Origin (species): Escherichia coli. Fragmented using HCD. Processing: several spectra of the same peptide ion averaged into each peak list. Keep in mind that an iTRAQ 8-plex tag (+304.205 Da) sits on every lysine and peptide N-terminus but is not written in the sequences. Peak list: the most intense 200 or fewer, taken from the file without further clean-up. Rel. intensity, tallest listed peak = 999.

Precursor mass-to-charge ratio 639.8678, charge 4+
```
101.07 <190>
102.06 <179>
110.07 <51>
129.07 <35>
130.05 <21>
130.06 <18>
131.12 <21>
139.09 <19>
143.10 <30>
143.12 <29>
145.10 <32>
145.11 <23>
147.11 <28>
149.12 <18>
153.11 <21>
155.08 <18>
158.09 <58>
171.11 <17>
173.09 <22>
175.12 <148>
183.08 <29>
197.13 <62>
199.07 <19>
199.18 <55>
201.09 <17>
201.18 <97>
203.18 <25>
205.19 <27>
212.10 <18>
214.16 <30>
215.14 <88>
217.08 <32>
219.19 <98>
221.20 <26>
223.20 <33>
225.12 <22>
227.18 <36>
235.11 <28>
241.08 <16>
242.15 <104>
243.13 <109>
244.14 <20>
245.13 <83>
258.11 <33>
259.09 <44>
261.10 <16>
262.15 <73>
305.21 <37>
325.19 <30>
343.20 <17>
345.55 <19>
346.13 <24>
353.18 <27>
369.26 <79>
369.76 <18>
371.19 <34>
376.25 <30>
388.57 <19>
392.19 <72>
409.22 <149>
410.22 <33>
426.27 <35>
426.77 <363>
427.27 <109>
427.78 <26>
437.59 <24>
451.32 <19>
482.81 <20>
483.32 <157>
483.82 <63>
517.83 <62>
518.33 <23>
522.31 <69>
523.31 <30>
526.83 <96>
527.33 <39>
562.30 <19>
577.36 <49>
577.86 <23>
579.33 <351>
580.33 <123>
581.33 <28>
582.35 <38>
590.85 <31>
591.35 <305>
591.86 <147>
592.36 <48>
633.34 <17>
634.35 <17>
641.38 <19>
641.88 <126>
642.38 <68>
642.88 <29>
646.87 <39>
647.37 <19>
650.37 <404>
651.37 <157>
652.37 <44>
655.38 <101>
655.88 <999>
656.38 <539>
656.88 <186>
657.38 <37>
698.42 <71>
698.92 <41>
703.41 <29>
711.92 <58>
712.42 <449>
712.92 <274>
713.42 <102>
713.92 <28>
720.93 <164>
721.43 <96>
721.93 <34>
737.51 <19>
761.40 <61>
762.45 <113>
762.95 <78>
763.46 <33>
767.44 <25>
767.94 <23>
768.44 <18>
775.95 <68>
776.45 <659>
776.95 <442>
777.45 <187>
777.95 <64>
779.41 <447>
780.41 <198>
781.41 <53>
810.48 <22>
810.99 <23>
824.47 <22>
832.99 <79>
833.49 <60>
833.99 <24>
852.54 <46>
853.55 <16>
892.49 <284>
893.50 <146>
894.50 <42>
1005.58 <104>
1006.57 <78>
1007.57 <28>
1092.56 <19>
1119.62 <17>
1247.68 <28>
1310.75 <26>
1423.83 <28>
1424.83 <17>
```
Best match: KDLSEELQILEAGLFSR
Estimated confidence: 99%
Also possible: n/a
Modified residues: only the fixed ones
Elemental formula: C100[13C]14H190N28[15N]2O35
Monoisotopic mass: 2555.4420 Da
Explained intensity: 83%
Organism: Escherichia coli
Stretches of unproven order: none
Ion assignments: y1 (175.12), y2 (262.15), y3 (409.22), y4 (522.31), y5 (579.33), y6 (650.37), y7 (779.41), y8 (892.49), y9 (1005.58), b1 (737.51), b1^2 (369.26), b2 (852.54), b2^2 (426.77), b3^2 (483.32), b4^2 (526.83), b5^2 (591.35), b6 (1310.75), b6^2 (655.88), b7 (1423.83), b7^2 (712.42), b8^2 (776.45), b9^2 (832.99), y1-NH3 (158.09), y2-H2O (244.14), y2-NH3 (245.13), y3-NH3 (392.19), y5-NH3 (562.30), y6-NH3 (633.34), y7-H2O (761.40), b4-H2O^2 (517.83), b5-H2O^2 (582.35), b6-H2O^2 (646.87), b7-H2O^2 (703.41), b8-H2O^2 (767.44), b9-NH3^2 (824.47), internal AG (129.07), internal GL-CO (143.12), internal GL (171.11), internal EA-CO (173.09), internal EA-H2O (183.08), internal SE-H2O (199.07), internal IL-CO (199.18), internal EA (201.09), internal LQ-CO (214.16), internal EL-CO (215.14), internal SE (217.08), internal EL-H2O (225.12), internal IL (227.18), internal FS (235.11), internal EE-H2O (241.08), internal LQ (242.15), internal EL (243.13), internal EAG (258.11), internal EE (259.09), internal SEE (346.13), internal ELQ-H2O (353.18), internal ELQ (371.19), Q immonium (101.07), E immonium (102.06), tag ion (305.21), b1^2 M+1 (369.76), y3 M+1 (410.22), b2^2 M+1 (427.27), b2^2 M+2 (427.78), b3^2 M+1 (483.82), b4-H2O^2 M+1 (518.33), y4 M+1 (523.31), b4^2 M+1 (527.33), y5 M+1 (580.33), y5 M+2 (581.33), b5^2 M+1 (591.86), b5^2 M+2 (592.36), b6-H2O^2 M+1 (647.37), y6 M+1 (651.37), y6 M+2 (652.37), b6^2 M+1 (656.38), b6^2 M+2 (656.88), b6^2 M+3 (657.38), b7^2 M+1 (712.92), b7^2 M+2 (713.42), b7^2 M+3 (713.92), b8-H2O^2 M+1 (767.94), b8-H2O^2 M+2 (768.44), b8^2 M+1 (776.95), b8^2 M+2 (777.45), b8^2 M+3 (777.95), y7 M+1 (780.41), y7 M+2 (781.41), b9^2 M+1 (833.49), b9^2 M+2 (833.99), b2 M+1 (853.55), y8 M+1 (893.50), y8 M+2 (894.50), y9 M+1 (1006.57), y9 M+2 (1007.57), b7 M+1 (1424.83)